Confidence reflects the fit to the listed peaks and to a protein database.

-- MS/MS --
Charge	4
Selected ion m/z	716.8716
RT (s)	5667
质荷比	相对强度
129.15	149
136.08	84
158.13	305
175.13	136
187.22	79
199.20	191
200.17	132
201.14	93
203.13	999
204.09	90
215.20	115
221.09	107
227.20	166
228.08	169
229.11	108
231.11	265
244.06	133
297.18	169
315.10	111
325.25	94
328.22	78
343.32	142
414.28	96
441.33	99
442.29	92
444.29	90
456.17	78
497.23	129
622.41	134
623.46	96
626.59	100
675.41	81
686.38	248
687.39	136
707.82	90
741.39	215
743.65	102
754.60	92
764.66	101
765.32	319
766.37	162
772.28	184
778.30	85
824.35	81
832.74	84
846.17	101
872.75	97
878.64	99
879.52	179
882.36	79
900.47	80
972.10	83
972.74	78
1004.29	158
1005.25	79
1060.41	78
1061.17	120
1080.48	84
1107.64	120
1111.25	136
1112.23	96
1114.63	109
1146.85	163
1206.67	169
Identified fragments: 175.13 is y1 +R; 686.38 is y6; 1080.48 is y10; 675.41 is y13^2 +VVA; 832.74 is y16^2 +DKA; 882.36 is y17^2 +V; 1004.29 is y19^2 +ED; 1060.41 is y20^2 +I; 1111.25 is y21^2 +T; 741.39 is y21^3; 1146.85 is y22^2 +A; 231.11 is b2 +MV; 158.13 is y1-NH3; 456.17 is b5-H2O; 203.13 is a2; 687.39 is y6 M+1
Top candidate: MVEGGVATIEDVDKAVVAGLSHPM[+15.9949]GPLR
Certainty: firm, 99%
Formula: C123H206N34O40S2
Matched intensity: 36%
Backbone bonds with an ion: 11 of 27
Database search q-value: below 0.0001
Source protein: 3-hydroxybutyryl-CoA dehydrogenase FadB2 (fadB2, I7F734)
Residues: 207-234
Species: Mycolicibacterium smegmatis
Neutral mass: 2863.457 Da
Residues whose order the peaks leave open: M1-V2, E3-V6, E10-D11, D13-A15, V16-A18, G19-H22, P23-L27

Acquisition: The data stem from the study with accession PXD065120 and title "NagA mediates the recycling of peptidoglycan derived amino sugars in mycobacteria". The sample is from Mycolicibacterium smegmatis. Experimental condition: material: whole cells; medium: Middlebrook 7H9; time: mid-exponential phase (OD600 0.8); genotype: wild type. The protease here was trypsin. Tandem mass spectra were obtained on Orbitrap Fusion. MS2 resolution: low (0.5 m/z tolerance).